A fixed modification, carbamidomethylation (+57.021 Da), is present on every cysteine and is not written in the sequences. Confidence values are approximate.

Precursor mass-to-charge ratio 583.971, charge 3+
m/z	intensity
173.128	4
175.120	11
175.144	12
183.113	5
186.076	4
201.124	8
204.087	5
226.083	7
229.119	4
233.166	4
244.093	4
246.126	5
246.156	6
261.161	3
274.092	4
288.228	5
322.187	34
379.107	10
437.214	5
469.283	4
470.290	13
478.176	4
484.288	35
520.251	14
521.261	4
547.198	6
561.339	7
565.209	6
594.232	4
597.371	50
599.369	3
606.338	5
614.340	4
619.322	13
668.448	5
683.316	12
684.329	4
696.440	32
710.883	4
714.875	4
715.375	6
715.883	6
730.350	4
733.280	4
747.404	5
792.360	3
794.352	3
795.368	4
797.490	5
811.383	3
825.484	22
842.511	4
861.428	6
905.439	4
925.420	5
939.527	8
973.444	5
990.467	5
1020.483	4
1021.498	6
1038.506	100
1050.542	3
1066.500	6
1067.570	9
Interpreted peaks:
- 175.120: y1 +R
- 322.187: y2 +F
- 437.214: y3 +D
- 683.316: y5 +VM[Oxidation]
- 811.383: y6 +Q
- 925.420: y7 +N
- 484.288: b4
- 597.371: b5 +I
- 696.440: b6 +V
- 825.484: b7 +E
- 939.527: b8 +N
- 520.251: y4-CH4SO
- 619.322: y5-CH4SO
- 794.352: y6-NH3
- 990.467: y8-CH4SO
- 668.448: a6
- 797.490: a7
Sequence: IRVDIVENQVM[Oxidation]DFR, probability 99%
Modified residues: oxidation on M11 | Molecular formula: C75H124N22O24S | Order taken from the database: I1-D4, V10-M11

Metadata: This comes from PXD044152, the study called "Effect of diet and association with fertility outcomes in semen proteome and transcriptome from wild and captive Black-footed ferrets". The analysed material came from Mustela nigripes. Sample details: material: semen (pooled by diet group); method: C18 nanoLC 60 min, Orbitrap Exploris 480, data-dependent acquisition. Proteins were proteolysed with trypsin.